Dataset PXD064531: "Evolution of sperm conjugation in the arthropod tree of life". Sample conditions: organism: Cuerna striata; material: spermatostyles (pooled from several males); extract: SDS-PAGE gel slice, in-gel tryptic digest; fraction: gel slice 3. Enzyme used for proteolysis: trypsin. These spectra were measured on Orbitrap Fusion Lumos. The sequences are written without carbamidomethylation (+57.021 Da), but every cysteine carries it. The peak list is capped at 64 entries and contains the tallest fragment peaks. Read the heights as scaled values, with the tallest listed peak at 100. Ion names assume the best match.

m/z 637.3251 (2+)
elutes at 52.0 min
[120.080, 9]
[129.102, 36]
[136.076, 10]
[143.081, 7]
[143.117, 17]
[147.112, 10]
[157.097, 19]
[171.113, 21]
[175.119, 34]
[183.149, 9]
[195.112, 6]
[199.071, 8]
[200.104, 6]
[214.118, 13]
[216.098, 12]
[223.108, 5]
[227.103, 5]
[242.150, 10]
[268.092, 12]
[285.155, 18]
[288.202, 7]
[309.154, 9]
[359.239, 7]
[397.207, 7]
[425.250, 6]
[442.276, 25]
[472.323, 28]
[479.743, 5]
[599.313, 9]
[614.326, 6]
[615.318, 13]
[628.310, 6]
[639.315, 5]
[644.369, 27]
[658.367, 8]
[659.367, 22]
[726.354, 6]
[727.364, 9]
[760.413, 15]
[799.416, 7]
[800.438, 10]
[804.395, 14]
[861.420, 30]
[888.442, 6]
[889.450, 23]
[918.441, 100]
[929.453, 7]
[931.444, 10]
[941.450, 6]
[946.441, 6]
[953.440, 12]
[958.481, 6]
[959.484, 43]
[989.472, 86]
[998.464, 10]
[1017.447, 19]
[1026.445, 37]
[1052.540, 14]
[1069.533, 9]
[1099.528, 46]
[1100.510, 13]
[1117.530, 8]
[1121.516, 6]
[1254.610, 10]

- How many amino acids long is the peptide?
  13 amino acid residues.

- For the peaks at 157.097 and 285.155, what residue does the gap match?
  The spacing of 128.058 matches glutamine (Q), whose residue mass is 128.059.

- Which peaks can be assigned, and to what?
  918.441 is y9 | 989.472 is y10 | 1099.528 is b12 | 129.102 is a2 | 175.119 is y1 | 861.420 is y8 | 472.323 is y4 | 644.369 is y6 | 157.097 is b2 | 285.155 is b3 | 804.395 is y7 | 1100.510 is y11-NH3 | 1117.530 is y11 | 288.202 is y2 | 359.239 is y3 | 628.310 is precursor-H2O++ | 200.104 is int. QA

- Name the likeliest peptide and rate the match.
  GVQAGGCGDLAIR
How sure: strong

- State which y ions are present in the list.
  y1, y2, y3, y4, y6, y7, y8, y9, y10 and y11.

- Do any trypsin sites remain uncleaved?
  The peptide contains none.